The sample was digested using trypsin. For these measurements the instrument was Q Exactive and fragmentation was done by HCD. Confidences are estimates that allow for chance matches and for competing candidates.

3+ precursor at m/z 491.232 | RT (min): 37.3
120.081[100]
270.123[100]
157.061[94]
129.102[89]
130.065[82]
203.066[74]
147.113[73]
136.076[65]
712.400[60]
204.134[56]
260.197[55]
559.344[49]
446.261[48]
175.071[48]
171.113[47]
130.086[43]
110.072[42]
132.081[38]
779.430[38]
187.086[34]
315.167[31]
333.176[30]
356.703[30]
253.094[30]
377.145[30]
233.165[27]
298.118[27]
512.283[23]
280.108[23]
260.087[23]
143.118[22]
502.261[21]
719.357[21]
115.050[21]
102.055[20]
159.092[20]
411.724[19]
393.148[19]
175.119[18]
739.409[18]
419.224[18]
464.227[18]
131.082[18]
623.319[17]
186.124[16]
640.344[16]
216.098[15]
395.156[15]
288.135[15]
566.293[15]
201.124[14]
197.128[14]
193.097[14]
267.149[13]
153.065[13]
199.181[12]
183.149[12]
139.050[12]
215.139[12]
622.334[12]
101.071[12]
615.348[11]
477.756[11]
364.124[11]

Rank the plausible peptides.
EWSDTNVQHDIK [99%]

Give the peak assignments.
y1	147.113
y2	260.197
y4	512.283
y5	640.344
y6	739.409
y8^2+	477.756
y1-18	129.102
y1-17	130.086
y5-18	622.334
y5-17	623.319
b2-18	298.118
a1	102.055
a2	288.135
imm. Q	101.071
imm. H	110.072
imm. W	159.092

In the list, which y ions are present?
y1, y2, y4, y5, y6 and y8.

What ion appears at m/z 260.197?
The ion at m/z 260.197 is y2, corresponding to the last 2 residues (IK), charge 1+.

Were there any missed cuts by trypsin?
There are none.

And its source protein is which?
Endoplasmic reticulum chaperone BiP (Hsc70-3, P29844), residues 103 to 114.